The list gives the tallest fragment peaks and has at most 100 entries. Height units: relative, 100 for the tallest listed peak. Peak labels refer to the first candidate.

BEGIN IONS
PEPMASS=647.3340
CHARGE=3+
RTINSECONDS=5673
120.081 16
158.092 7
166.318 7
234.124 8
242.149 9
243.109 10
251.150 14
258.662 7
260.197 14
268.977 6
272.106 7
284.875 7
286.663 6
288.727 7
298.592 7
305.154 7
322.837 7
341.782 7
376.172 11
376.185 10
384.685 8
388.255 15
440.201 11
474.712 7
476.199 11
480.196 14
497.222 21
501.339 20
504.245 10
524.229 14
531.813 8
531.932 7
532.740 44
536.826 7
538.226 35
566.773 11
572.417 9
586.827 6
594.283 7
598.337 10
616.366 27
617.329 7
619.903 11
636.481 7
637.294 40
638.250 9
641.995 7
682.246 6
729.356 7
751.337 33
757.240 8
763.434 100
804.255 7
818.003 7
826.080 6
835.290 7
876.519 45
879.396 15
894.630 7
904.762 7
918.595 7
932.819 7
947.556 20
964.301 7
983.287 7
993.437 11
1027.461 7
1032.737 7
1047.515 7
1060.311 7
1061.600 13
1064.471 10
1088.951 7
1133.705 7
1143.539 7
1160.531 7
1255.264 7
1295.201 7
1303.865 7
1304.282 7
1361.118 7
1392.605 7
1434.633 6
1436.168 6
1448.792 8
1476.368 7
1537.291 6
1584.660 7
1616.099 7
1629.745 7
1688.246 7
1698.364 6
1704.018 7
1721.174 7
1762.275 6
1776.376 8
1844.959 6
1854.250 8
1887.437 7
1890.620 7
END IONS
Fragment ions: 763.43 y6 | 876.52 y7 | 532.74 b10 2+ | 637.29 b6 | 538.23 b5 | 751.34 b7 | 616.37 y5 | 497.22 b9 2+ | 501.34 y4 | 947.56 y8 | 120.08 immonium F | 388.26 y3 | 879.40 b8 | 251.15 b2 | 524.23 b10-NH3 2+ | 260.20 y2 | 1061.60 y9 | 993.44 b9 | 440.20 b8 2+ | 376.17 b7 2+ | 504.25 internal FDIQ | 243.11 internal NQ | 376.19 internal LFD | 1064.47 b10 | 242.15 internal IQ | 1160.53 b11-NH3
Candidate: IHGDDVNQNALFDIQIK (prob. 99%)
Monoisotopic mass: 1938.9799 Da; Precursor mass error: +0.1 ppm; Intensity explained: 52%; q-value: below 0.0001; Organism: Chlamydomonas reinhardtii

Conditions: The sample was sourced from Chlamydomonas reinhardtii. Experimental condition: material: soluble secretome of mating gametes; extract: SDS-PAGE gel slice, tryptic digest. Protein cleavage by trypsin. Run on Orbitrap Fusion.